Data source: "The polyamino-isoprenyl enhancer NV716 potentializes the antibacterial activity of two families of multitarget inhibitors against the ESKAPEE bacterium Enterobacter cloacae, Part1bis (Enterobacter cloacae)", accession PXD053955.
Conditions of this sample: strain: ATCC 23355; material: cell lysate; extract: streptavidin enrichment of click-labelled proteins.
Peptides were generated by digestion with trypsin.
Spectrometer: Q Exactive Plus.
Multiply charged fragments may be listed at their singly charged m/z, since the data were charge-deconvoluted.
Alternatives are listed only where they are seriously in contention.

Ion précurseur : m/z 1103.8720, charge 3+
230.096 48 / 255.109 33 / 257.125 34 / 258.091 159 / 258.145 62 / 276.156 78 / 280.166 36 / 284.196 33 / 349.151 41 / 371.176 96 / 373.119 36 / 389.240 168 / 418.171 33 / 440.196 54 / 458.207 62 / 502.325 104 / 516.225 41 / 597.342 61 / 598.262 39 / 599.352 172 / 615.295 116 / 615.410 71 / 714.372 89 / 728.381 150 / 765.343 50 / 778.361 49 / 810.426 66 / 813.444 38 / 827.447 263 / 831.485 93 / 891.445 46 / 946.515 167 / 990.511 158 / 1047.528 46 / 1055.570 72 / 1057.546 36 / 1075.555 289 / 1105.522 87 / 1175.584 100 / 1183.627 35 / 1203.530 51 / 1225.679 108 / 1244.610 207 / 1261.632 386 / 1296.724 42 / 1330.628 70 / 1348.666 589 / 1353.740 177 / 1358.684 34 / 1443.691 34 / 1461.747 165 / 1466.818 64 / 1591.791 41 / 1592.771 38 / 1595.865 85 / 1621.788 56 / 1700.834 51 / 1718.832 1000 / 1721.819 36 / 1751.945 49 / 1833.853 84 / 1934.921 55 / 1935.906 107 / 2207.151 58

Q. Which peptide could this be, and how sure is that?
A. IVAGQQMVYGQSITDPC(cam)LSWEDSELLLEK, 0.99

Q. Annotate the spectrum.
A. {"y_2": 276.156, "y_3": 389.240, "y_4": 502.325, "y_5": 615.410, "y_7": 831.485, "y_8": 946.515, "y_9": 1075.555, "y_10": 1261.632, "y_11": 1348.666, "y_12": 1461.747, "y_13": 1621.788, "y_14": 1718.832, "y_15": 1833.853, "y_16": 1934.921, "b_3": 284.196, "b_6": 597.342, "b_7": 728.381, "b_8": 827.447, "b_9": 990.511, "b_10": 1047.528, "b_11": 1175.584, "b_15": 1591.791, "y_2-H2O": 258.145, "y_9-H2O": 1057.546, "y_14-H2O": 1700.834, "b_8-NH3": 810.426, "b_12-H2O": 1244.610, "b_13-NH3": 1358.684, "PC(cam)-CO internal": 230.096, "QQ internal": 257.125, "PC(cam) internal": 258.091, "YGQ internal": 349.151, "PC(cam)L internal": 371.176, "DPC(cam) internal": 373.119, "PC(cam)LS internal": 458.207}

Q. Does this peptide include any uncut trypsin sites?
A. None present.

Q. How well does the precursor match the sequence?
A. We calculate m/z 1103.8721, so the error is -0.1 ppm.

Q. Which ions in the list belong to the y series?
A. y2, y3, y4, y5, y7, y8, y9, y10, y11, y12, y13, y14, y15 and y16.